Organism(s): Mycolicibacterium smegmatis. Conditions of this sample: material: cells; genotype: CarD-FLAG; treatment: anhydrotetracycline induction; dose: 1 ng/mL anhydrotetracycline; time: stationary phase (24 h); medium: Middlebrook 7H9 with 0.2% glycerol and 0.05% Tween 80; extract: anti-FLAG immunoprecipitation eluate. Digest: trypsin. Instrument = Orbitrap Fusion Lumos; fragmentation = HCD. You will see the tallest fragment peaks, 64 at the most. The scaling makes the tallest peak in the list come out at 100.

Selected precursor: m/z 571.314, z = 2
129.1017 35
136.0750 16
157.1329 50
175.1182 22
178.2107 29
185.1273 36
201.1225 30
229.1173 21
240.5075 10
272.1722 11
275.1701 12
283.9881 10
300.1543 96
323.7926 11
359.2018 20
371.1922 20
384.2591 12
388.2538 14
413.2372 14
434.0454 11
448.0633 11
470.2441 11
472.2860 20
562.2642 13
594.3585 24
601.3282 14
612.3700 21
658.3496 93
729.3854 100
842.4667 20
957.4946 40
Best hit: ALDLDPATVAR (confidence 90%)
Molecular formula: C49H84N14O17
Intensity explained: 52%
Bonds covered: 4 of 10
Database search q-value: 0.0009
Measured neutral mass: 1140.613 Da
Explained peaks:
| m/z | ion |
|---|---|
| 175.1182 | y1 |
| 729.3854 | y7 |
| 842.4667 | y8 |
| 957.4946 | y9 |
| 185.1273 | b2 |
| 300.1543 | b3 |
| 413.2372 | b4 |
| 470.2441 | y9-18^2 |
| 157.1329 | a2 |
| 201.1225 | internal TV |
| 229.1173 | internal LD |